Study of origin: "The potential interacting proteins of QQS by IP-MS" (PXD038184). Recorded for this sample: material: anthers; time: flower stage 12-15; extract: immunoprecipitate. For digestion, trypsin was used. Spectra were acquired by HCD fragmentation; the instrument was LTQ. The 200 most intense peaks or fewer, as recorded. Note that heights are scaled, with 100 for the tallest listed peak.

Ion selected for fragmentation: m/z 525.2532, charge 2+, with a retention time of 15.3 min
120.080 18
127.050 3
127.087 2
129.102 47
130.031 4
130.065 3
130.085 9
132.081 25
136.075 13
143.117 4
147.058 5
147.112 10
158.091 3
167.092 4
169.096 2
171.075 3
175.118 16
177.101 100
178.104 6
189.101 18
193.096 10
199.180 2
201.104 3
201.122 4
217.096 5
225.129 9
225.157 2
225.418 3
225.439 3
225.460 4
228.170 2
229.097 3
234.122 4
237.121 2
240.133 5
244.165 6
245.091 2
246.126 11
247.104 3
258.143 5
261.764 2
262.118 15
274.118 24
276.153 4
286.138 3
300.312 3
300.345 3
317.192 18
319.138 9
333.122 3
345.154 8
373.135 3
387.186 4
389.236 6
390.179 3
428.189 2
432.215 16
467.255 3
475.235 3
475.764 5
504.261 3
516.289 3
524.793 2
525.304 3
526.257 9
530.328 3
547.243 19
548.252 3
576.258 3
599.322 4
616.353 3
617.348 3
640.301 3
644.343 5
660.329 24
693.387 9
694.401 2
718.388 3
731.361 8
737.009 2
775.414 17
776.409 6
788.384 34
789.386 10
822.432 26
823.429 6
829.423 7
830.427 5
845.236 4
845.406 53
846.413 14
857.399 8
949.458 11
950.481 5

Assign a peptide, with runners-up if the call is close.
1) (+57.02)-FGGAIDDAAR (85%)

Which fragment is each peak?
F immonium (120.080); y1-NH3 (158.091); y1 (175.118); a1 (177.101); a1 13C (178.104); a2 (234.122); b2 (262.118); y3 (317.192); b3 (319.138); int DDAA (373.135); b4 (390.179); y4 (432.215); y5 (547.243); y6 (660.329); y7 (731.361); y8 (788.384); y8 13C (789.386); y9 (845.406); y9 13C (846.413)

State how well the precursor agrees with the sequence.
Expected m/z 525.2542; deviation -1.8 ppm.